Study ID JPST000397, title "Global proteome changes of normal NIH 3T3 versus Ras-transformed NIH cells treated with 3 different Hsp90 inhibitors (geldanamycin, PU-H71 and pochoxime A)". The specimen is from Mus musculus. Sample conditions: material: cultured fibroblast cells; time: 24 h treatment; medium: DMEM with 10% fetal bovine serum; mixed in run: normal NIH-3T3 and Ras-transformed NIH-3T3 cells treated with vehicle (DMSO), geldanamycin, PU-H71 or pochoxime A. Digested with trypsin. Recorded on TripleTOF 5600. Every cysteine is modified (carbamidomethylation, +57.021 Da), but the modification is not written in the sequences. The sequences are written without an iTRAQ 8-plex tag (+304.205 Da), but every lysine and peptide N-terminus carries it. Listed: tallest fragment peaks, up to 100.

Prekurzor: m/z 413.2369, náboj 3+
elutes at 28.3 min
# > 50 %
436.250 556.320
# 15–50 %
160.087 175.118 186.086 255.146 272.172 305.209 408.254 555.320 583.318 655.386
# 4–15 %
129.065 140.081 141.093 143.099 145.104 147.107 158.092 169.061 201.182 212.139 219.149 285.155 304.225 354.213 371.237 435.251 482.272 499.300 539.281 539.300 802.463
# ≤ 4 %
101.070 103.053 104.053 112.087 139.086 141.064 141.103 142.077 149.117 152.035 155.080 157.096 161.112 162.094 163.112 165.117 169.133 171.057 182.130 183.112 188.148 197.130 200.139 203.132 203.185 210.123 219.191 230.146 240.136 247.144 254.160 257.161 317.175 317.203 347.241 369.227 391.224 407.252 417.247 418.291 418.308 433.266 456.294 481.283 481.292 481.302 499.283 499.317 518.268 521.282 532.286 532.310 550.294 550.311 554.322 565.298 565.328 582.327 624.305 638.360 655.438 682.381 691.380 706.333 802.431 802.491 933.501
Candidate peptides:
- MFVGQVPR: secure, 99%
Modifications: only the fixed ones
Formula: C49[13C]7H92N15[15N]O13S
Theoretical neutral mass: 1236.6956 Da
Precursor mass error: -5.4 ppm
Matched intensity: 67%
Backbone bonds with an ion: 7 of 7
Neutral mass: 1236.689 Da
Peak identities: Q immonium 101.07, M immonium 104.05, R-NH3 immonium 112.09, int VG 157.10, y1-NH3 158.09, y1 175.12, int GQ 186.09, int FV-CO 219.15, int FV 247.14, y2-H2O 254.16, y2-NH3 255.15, y2 272.17, int VGQ 285.16, whole tag 305.21, y3-NH3 354.21, y3 371.24, a1 408.25, b1 436.25, y4-H2O 481.28, y4-NH3 482.27, y4 499.30, y5-NH3 539.30, a2 555.32, y5 556.32, b2 583.32, y6-NH3 638.36, y6 655.39, b3 682.38, y7 802.46